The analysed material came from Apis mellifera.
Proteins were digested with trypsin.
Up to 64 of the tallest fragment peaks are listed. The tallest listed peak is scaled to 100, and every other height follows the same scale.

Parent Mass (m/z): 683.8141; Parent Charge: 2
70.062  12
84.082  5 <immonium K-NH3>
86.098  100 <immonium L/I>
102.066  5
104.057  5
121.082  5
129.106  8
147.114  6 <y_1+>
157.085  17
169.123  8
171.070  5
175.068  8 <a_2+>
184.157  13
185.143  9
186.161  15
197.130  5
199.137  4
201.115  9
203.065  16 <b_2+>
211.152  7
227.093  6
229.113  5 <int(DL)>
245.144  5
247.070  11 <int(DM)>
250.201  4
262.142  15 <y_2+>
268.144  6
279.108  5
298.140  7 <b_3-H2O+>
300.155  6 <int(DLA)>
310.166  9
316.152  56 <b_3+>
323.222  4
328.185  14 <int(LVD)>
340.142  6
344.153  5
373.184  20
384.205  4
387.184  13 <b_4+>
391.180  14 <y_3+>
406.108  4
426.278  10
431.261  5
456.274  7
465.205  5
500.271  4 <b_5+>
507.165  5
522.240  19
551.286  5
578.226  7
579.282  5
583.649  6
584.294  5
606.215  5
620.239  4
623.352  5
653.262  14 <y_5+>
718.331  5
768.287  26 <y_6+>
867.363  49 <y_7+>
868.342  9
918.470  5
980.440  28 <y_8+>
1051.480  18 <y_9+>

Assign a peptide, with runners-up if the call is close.
1. SDLALVDMMEDK (0.99)

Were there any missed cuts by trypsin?
It has none.

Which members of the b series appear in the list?
b2, b3, b4 and b5.